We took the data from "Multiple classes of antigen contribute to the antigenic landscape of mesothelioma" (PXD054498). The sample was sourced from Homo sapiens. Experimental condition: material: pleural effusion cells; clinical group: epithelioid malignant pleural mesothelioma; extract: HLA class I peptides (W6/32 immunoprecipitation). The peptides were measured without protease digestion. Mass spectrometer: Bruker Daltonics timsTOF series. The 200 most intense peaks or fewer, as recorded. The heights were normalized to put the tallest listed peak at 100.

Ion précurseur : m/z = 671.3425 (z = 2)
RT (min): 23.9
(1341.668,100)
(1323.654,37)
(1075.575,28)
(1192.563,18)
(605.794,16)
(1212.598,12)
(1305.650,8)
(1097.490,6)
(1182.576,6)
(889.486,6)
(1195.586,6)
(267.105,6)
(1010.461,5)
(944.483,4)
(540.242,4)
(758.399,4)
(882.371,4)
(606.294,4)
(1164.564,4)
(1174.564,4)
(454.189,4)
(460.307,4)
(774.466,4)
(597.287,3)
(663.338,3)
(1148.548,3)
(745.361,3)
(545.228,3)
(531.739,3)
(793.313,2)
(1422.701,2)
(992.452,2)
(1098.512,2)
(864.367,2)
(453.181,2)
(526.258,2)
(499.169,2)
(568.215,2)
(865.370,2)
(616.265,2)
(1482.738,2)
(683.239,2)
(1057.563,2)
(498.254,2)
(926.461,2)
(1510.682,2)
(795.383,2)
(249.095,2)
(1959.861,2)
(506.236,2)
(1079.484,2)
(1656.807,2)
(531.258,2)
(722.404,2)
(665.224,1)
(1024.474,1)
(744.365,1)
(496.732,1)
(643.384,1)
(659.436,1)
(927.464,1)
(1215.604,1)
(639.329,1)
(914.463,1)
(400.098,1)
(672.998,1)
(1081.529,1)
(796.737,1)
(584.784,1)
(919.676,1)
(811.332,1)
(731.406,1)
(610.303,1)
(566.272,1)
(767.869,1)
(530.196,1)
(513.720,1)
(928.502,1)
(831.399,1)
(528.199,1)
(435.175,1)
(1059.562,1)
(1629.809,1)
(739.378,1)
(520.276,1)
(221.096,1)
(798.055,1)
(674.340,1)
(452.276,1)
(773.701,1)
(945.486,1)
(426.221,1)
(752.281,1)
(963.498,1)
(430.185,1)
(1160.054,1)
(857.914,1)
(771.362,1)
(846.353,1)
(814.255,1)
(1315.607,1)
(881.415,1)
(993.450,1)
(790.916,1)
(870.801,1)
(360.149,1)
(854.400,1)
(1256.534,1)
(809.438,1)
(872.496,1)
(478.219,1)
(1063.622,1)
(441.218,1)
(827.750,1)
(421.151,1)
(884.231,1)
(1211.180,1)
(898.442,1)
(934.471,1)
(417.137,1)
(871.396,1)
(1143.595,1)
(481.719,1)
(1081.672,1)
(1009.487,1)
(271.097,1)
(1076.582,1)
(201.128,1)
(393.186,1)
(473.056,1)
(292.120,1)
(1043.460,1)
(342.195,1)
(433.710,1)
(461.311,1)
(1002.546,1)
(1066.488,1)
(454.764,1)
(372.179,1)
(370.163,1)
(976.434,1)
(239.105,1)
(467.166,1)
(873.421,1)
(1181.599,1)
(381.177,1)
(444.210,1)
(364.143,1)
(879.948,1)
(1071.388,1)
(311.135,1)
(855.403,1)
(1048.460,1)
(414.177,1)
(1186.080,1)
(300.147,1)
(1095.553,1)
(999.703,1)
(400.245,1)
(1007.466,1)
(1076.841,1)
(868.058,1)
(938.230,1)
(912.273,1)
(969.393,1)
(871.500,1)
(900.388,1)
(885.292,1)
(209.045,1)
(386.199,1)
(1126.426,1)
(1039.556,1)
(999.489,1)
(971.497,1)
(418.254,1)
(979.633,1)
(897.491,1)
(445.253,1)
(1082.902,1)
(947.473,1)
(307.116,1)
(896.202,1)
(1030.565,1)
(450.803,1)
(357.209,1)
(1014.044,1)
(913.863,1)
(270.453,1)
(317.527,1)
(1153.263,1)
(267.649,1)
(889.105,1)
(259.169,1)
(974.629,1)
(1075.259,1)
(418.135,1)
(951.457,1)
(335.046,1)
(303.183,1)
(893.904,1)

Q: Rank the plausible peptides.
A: EHWDDKAKSLL
ID confidence: 0.99

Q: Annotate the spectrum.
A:
1341.668	p
1075.575	y9
1192.563	b10-H2O
605.794	b10++
1212.598	y10
1097.490	b9
889.486	y8
1195.586	y10-NH3
267.105	b2
1010.461	b8
540.242	b9-H2O++
882.371	b7
606.294	b10++ isotope
460.307	y4
774.466	y7
597.287	b10-NH3++
545.228	internal WDDK
793.313	b6-H2O
992.452	b8-H2O
864.367	b7-H2O
453.181	b3
568.215	b4
865.370	b7-H2O isotope
683.239	b5
1057.563	y9-H2O
249.095	b2-H2O
1079.484	b9-H2O
665.224	b5-H2O
496.732	b8-H2O++
659.436	y6
811.332	b6
435.175	b3-H2O
430.185	internal DDKA
993.450	b8-H2O isotope
417.137	internal WDD
1076.582	y9 isotope
461.311	y4 isotope
239.105	a2
871.500	y8-H2O
445.253	y8++
418.135	internal WDD isotope